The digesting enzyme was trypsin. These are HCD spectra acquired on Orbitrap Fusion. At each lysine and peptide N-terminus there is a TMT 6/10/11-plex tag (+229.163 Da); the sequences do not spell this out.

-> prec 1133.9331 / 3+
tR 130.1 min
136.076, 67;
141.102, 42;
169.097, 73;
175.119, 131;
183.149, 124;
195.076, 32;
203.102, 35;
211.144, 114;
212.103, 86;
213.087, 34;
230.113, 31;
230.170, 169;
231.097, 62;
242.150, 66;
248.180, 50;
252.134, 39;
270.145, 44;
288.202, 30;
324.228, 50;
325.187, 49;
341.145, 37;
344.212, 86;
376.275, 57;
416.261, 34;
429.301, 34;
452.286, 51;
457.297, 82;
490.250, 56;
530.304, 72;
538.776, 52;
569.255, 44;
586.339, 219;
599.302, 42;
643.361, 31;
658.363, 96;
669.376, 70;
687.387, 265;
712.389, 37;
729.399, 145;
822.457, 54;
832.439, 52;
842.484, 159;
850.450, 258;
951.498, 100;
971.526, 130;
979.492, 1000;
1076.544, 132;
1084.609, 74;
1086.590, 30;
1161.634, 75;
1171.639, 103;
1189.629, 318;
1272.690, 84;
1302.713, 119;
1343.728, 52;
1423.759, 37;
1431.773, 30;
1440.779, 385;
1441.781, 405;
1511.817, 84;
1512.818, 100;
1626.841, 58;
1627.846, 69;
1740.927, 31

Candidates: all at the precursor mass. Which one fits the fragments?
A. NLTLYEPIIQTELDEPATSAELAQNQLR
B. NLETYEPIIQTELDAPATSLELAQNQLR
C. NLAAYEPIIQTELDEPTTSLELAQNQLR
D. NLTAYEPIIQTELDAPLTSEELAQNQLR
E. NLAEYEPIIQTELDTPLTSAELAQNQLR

B.

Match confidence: 99%
Matched peaks: 175.119 y1 | 288.202 y2 | 416.261 y3 | 530.304 y4 | 658.363 y5 | 729.399 y6 | 842.484 y7 | 971.526 y8 | 1084.609 y9 | 1171.639 y10 | 1272.690 y11 | 1343.728 y12 | 1440.779 y13 | 1511.817 y14 | 1626.841 y15 | 344.212 b1 | 457.297 b2 | 586.339 b3 | 687.387 b4 | 850.450 b5 | 979.492 b6 | 1076.544 b7 | 1189.629 b8 | 1302.713 b9 | 1423.759 y13-NH3 | 669.376 b4-H2O | 832.439 b5-H2O | 429.301 a2 | 822.457 a5 | 951.498 a6 | 1161.634 a8 | 141.102 AP-CO internal | 169.097 AP internal | 183.149 PI-CO internal | 203.102 ET-CO internal | 211.144 PI internal | 212.103 QT-H2O internal | 213.087 ET-H2O internal | 230.113 QT internal | 231.097 ET internal | 242.150 IQ internal | 252.134 PAT-H2O internal | 270.145 PAT internal | 324.228 PII internal | 452.286 PIIQ internal | 599.302 PATSLE internal | 136.076 immonium Y | 230.170 tag ion | 1441.781 y13 iso1 | 1512.818 y14 iso1 | 1627.846 y15 iso1